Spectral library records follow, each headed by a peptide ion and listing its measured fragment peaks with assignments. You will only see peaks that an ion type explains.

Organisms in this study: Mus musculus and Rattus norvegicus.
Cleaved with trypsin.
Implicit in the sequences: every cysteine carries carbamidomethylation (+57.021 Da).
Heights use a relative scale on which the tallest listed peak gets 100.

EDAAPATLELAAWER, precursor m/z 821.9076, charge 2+
102.055	5	a1
141.103	14	AP-CO internal
159.092	7	immonium W
169.097	20	AP internal
175.119	12	y1
187.071	3	DA internal
217.083	3	a2
227.066	10	b2-H2O
243.134	3	LE internal
245.077	32	b2
252.134	12	PAT-H2O internal
270.145	19	PAT internal
298.103	36	b3-H2O
304.161	7	y2
316.114	59	b3
359.158	5	a4
369.139	7	b4-H2O
383.229	5	PATL internal
387.151	9	b4
473.212	3	y3-NH3
490.241	9	y3
512.270	12	PATLE internal
561.277	16	y4
619.825	8	y11-H2O(2+)
625.355	3	PATLEL internal
628.834	6	y11(2+)
632.313	23	y5
745.400	27	y6
856.429	3	y7-H2O
874.440	34	y7
987.529	22	y8
1088.574	26	y9
1159.615	12	y10
1160.613	14	y10+i
1238.642	3	y11-H2O
1239.651	4	y11-H2O+i
1256.661	80	y11
1257.664	100	y11+i
1327.703	4	y12
Match probability: 0.99

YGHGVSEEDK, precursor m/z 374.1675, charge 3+
102.055	16	immonium E
110.072	28	immonium H
129.102	34	y1-H2O
130.086	21	y1-NH3
136.076	100	immonium Y
147.112	28	y1
252.109	13	GHG internal
262.139	28	y2
358.149	8	b3
391.182	8	y3
415.172	13	b4
450.707	7	y8(2+)
470.206	5	y9-H2O(2+)
479.212	8	y9(2+)
486.243	5	a5
502.213	11	y4-H2O
514.231	5	b5
520.221	10	y4
607.256	18	y5
763.341	19	y7
Match probability: 0.99

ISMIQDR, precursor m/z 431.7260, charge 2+
101.072	3	immonium Q
104.053	15	immonium M
112.087	3	immonium R-NH3
158.092	7	y1-NH3
173.128	24	a2
175.119	48	y1
183.113	5	b2-H2O
201.123	15	b2
217.137	10	MI-CO internal
245.132	3	MI internal
290.147	5	y2
314.154	3	b3-H2O
332.164	3	b3
401.179	7	y3-NH3
418.206	19	y3
531.288	31	y4
662.327	51	y5
731.354	6	y6-H2O
749.360	100	y6
Match probability: 0.98

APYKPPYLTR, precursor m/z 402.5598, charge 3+
136.076	17	immonium Y
141.102	18	a2
169.097	6	b2
175.119	20	y1
215.140	3	LT internal
233.128	29	PY-CO internal
261.124	14	PY internal
276.167	12	y2
292.165	18	YK internal
325.188	10	y5(2+)
373.713	83	y6(2+)
378.882	41	y9(3+)
389.255	25	y3
428.758	3	y7-H2O(2+)
437.760	7	y7(2+)
486.274	5	PYKP internal
519.289	4	y8(2+)
552.312	19	y4
649.367	31	y5
728.414	3	y6-H2O
729.393	6	y6-NH3
746.418	100	y6
874.515	4	y7
Match probability: 0.99

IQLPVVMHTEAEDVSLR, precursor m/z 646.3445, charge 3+
110.071	8	immonium H
169.134	15	PV-CO internal
175.119	5	y1
183.148	5	LP-CO internal
197.128	32	PV internal
211.143	6	LP internal
214.156	12	a2
225.123	24	b2-NH3
242.150	100	b2
269.107	8	MH internal
296.197	28	PVV internal
310.211	9	LPV internal
355.233	7	b3
375.234	4	y3
409.277	5	LPVV internal
427.237	7	PVVM internal
474.302	25	y4
564.294	6	PVVMH internal
569.776	8	y10-H2O(2+)
578.783	13	y10(2+)
589.328	8	y5
635.300	5	y11-H2O(2+)
635.799	5	y11-H2O(2+)+i
644.298	4	y11(2+)
684.833	3	y12-H2O(2+)
693.839	12	y12(2+)
718.370	3	y6
743.371	3	y13(2+)
743.869	4	y13(2+)+i
782.892	8	y14-H2O(2+)
783.393	11	y14-H2O(2+)+i
789.407	11	y7
791.896	35	y14(2+)
792.397	39	y14(2+)+i
848.436	10	y15(2+)
848.936	17	y15(2+)+i
918.451	18	y8
1019.499	34	y9
1138.551	3	y10-H2O
1156.560	25	y10
1287.596	16	y11
Match probability: 0.99